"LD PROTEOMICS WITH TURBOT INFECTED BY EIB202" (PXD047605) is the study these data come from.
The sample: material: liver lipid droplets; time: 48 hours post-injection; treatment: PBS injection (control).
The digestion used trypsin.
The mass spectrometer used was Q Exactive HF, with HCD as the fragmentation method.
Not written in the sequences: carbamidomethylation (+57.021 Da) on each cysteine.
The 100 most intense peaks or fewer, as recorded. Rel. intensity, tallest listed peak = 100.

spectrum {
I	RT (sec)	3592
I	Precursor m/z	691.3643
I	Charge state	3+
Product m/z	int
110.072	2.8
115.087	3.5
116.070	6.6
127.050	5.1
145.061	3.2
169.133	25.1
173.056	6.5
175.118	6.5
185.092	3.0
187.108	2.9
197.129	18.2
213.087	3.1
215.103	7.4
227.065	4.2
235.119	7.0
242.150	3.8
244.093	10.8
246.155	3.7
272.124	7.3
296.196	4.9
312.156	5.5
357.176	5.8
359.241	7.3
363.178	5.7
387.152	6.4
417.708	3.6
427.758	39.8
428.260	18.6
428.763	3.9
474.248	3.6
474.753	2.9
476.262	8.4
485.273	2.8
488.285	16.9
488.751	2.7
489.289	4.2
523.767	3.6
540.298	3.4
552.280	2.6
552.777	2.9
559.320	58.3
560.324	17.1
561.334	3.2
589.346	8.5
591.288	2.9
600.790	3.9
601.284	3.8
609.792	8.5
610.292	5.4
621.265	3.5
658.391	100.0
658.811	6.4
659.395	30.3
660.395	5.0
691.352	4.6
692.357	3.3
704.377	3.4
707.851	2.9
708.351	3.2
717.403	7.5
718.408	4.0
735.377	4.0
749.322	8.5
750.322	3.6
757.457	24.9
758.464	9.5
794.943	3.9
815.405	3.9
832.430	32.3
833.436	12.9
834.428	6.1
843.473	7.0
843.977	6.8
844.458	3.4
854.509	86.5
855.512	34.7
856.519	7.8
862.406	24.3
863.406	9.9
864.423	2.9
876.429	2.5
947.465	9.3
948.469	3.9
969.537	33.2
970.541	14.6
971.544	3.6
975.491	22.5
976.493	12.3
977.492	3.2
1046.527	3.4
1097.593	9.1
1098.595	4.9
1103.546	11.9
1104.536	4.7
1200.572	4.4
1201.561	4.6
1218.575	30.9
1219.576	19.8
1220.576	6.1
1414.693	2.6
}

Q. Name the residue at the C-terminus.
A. The residue is arginine (R).

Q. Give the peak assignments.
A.
* 175.118 = y1 +R
* 246.155 = y2 +A
* 359.241 = y3 +I
* 488.285 = y4 +E
* 559.320 = y5 +A
* 658.391 = y6 +V
* 757.457 = y7 +V
* 854.509 = y8 +P
* 427.758 = y8^2+
* 969.537 = y9 +D
* 485.273 = y9^2+
* 1097.593 = y10 +Q
* 794.943 = y14^2+
* 843.473 = y15^2+ +P
* 173.056 = b2 +GD
* 272.124 = b3 +V
* 387.152 = b4 +D
* 621.265 = b6 +PH
* 749.322 = b7 +Q
* 862.406 = b8 +L
* 975.491 = b9 +L
* 1103.546 = b10 +Q
* 552.280 = b10^2+
* 1218.575 = b11 +D
* 609.792 = b11^2+
* 1414.693 = b13 +PV
* 707.851 = b13^2+
* 476.262 = y9-H2O^2+
* 540.298 = y10-H2O^2+
* 717.403 = y13-H2O^2+
* 1200.572 = b11-H2O
* 1201.561 = b11-NH3
* 600.790 = b11-H2O^2+
* 601.284 = b11-NH3^2+
* 145.061 = a2
* 169.133 = int. PV-CO
* 185.092 = int. DP-CO
* 187.108 = int. DV-CO
* 197.129 = int. PV
* 213.087 = int. DP
* 215.103 = int. DV
* 235.119 = int. PH
* 242.150 = int. QL
* 244.093 = int. QD
* 296.196 = int. PVV
* 312.156 = int. VDP
* 357.176 = int. LQD
* 363.178 = int. PHQ
* 589.346 = int. PHQLL
* 110.072 = Imm-H
* 428.260 = y8^2+ 13C
* 428.763 = y8^2+ 13C2
* 489.289 = y4 13C
* 552.777 = b10^2+ 13C
* 560.324 = y5 13C
* 610.292 = b11^2+ 13C
* 659.395 = y6 13C
* 660.395 = y6 13C2
* 708.351 = b13^2+ 13C
* 750.322 = b7 13C
* 758.464 = y7 13C
* 843.977 = y15^2+ 13C
* 855.512 = y8 13C
* 856.519 = y8 13C2
* 863.406 = b8 13C
* 970.541 = y9 13C
* 971.544 = y9 13C2
* 976.493 = b9 13C
* 977.492 = b9 13C2
* 1098.595 = y10 13C
* 1219.576 = b11 13C
* 1220.576 = b11 13C2

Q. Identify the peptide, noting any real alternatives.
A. GDVDPHQLLQDPVVAEIAR
How sure: very high

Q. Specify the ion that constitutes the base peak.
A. The peak at m/z 658.391 is y6: the last 6 residues (VAEIAR), charge 1+.

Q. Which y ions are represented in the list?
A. y1, y2, y3, y4, y5, y6, y7, y8, y9, y10, y14 and y15.

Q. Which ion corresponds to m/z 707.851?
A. Ion b13^2+ is the peak at m/z 707.851: the first 13 residues (GDVDPHQLLQDPV), charge 2+.